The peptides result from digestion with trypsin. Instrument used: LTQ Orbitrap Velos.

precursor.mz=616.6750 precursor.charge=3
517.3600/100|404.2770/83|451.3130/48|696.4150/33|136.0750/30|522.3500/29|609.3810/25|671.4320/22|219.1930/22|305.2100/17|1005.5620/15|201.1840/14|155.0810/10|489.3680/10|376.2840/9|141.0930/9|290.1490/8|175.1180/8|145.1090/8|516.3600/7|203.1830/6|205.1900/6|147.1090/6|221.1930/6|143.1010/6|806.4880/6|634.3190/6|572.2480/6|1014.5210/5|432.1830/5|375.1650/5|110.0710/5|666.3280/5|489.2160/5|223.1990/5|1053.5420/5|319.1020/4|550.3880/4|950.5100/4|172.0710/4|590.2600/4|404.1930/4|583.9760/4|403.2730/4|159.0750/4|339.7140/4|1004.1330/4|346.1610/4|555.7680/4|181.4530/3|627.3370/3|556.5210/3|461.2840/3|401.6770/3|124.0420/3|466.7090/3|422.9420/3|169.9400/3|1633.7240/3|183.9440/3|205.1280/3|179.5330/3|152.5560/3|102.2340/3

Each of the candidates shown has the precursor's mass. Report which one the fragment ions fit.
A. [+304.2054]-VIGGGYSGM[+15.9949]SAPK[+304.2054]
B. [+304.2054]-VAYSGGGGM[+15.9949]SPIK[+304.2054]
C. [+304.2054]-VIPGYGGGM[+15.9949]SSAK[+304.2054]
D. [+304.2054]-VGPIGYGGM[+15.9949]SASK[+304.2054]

Option C. The matched b and y ions number 4 for A, 2 for B, 9 for C and 6 for D.

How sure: 99%
Labelled peaks: 136.08 = immonium Y | 155.08 = internal PG | 159.08 = internal SA | 172.07 = internal GGG | 305.21 = intact tag | 319.10 = internal GGGM[+15.9949] | 375.17 = internal PGYG | 376.28 = a1 | 404.28 = b1 | 432.18 = internal PGYGG | 451.31 = y1 | 489.37 = a2 | 517.36 = b2 | 522.35 = y2 | 609.38 = y3 | 666.33 = y11^2+ | 671.43 = b4 | 696.42 = y4 | 950.51 = y8-CH4SO | 1005.56 = b8